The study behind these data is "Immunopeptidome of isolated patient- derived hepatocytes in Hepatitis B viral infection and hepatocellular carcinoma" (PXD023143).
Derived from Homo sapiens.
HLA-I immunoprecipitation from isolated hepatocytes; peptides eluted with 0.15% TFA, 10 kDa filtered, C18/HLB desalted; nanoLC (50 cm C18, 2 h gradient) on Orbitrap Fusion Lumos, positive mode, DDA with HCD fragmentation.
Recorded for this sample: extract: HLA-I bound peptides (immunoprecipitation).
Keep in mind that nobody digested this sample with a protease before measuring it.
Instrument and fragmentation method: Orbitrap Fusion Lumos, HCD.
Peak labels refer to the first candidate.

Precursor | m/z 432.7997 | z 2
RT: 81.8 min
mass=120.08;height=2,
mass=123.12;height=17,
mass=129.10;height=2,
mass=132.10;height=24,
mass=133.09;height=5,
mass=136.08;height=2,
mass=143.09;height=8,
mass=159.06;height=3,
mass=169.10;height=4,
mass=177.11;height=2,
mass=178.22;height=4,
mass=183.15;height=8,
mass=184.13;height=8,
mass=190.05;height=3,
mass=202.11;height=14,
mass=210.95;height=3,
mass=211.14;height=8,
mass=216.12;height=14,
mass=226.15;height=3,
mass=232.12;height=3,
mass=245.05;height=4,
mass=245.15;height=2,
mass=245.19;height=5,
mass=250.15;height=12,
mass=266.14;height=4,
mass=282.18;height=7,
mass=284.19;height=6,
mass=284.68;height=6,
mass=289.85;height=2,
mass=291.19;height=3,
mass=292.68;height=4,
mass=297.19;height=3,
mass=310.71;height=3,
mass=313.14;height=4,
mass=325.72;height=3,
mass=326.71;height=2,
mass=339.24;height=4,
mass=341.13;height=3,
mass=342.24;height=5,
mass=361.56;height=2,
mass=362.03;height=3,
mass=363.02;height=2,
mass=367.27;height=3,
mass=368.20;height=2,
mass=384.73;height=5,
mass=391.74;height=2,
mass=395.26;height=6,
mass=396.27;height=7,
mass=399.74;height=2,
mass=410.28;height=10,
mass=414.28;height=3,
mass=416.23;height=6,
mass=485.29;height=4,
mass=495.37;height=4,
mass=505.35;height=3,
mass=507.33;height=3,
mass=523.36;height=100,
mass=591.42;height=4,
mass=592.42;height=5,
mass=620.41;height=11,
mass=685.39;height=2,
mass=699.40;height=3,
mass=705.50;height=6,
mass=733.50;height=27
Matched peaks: y_1 (132.10) | y_2 (245.19) | y_3 (342.24) | b_2 (226.15) | b_3 (297.19) | b_4 (410.28) | b_5 (523.36) | b_6 (620.41) | b_6++ (310.71) | b_7 (733.50) | b_5-H2O (505.35) | a_5 (495.37) | a_6 (592.42) | a_7 (705.50) | int(PA) (169.10) | int(LP-CO) (183.15) | int(LP) (211.14) | int(PAL) (282.18) | int(PALL) (395.26)
Best hit: KPALLPLL
Reliability: good
Modified residues: none
Elemental formula: C43H77N9O9
Monoisotopic mass: 863.5844 Da
Explained intensity: 54%
Protein: Phosphoinositide 3-kinase adapter protein 1 (PIK3AP1, Q6ZUJ8)
Organism: Homo sapiens
Order taken from the database: K1-P2